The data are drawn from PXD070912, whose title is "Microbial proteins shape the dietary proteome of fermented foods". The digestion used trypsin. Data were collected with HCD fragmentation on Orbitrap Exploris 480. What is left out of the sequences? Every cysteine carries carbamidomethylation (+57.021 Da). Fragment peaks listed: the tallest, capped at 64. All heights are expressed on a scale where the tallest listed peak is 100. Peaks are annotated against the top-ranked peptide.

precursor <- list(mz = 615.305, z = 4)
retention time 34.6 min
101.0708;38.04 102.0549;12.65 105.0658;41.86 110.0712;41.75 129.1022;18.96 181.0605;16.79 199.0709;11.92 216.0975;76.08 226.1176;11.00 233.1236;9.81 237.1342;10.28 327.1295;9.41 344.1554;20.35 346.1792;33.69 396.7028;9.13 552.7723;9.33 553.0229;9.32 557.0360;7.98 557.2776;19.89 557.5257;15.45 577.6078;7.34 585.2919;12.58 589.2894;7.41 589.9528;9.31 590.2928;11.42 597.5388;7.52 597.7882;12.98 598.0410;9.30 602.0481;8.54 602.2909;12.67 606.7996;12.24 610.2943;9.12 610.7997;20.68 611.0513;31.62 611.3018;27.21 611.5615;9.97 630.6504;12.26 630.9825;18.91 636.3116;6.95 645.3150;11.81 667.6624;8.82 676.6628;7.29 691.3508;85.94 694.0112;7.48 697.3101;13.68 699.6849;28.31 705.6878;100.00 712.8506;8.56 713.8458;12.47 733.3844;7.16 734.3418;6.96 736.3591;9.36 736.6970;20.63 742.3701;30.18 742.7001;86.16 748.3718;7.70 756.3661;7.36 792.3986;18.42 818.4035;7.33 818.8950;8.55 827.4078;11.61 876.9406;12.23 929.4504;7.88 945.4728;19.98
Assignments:
m/z 691.3508: y5
m/z 346.1792: y5++
m/z 792.3986: y6
m/z 396.7028: y6++
m/z 929.4504: y7
m/z 645.3150: y11++
m/z 713.8458: y12++
m/z 827.4078: y14++
m/z 876.9406: y15++
m/z 945.4728: y16++
m/z 630.6504: y16+++
m/z 705.6878: y18+++
m/z 748.3718: y19+++
m/z 216.0975: b2
m/z 344.1554: b3
m/z 585.2919: b10++
m/z 589.9528: b16+++
m/z 557.2776: y9-H2O++
m/z 636.3116: y11-H2O++
m/z 818.4035: y14-H2O++
m/z 818.8950: y14-NH3++
m/z 199.0709: b2-NH3
m/z 327.1295: b3-NH3
m/z 756.3661: b14-H2O++
m/z 610.7997: parent-H2O++++
m/z 611.0513: parent-NH3++++
m/z 226.1176: internal QP
m/z 237.1342: internal HV
m/z 101.0708: imm Q
m/z 110.0712: imm H
m/z 590.2928: b16+++ M+1
m/z 611.3018: parent-NH3++++ M+1
m/z 630.9825: y16+++ M+1
Top candidate: SQQPQHVQVHASTTHTPQQYR (0.99)
PTMs: none
Calculated mass: 2457.1898 Da
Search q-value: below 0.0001
Stretches of unproven order: S1-Q2, P4-Q5, Q8-V9, A11-T14, P17-R21